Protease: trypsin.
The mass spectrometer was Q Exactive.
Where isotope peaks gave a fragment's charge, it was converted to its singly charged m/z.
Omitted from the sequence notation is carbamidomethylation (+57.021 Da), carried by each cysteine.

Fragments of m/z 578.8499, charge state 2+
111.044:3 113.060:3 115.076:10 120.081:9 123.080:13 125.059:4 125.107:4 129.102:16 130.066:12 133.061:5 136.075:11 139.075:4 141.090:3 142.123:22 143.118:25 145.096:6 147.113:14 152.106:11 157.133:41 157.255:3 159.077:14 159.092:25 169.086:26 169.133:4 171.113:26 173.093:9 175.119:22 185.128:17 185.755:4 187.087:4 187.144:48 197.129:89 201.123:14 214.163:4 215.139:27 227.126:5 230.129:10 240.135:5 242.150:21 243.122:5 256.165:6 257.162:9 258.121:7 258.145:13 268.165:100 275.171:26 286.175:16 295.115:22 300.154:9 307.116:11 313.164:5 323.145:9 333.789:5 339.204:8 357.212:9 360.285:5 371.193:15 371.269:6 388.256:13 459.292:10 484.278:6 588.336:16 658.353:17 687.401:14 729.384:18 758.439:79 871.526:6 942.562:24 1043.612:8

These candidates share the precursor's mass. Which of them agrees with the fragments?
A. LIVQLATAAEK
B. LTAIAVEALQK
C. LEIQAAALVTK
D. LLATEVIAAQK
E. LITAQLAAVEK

Option: B; peptide: LTAIAVEALQK.

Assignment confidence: secure
Fragment annotation:
268.17 → b3-H2O
197.13 → b2-H2O
758.44 → y7
187.14 → a2
157.13 → int. AI-CO
215.14 → b2
171.11 → int. AV
275.17 → y2
143.12 → int. AV-CO
942.56 → y9
242.15 → int. LQ
185.13 → int. AI
588.34 → y5
129.10 → y1-H2O
286.18 → b3
371.19 → int. AVEA
147.11 → y1
687.40 → y6
388.26 → y3
258.15 → y2-NH3
459.29 → y4
300.15 → int. AVE
357.21 → int. TAIA
257.16 → y2-H2O
173.09 → int. TA
1043.61 → y10
256.17 → int. AIA
145.10 → int. TA-CO
871.53 → y8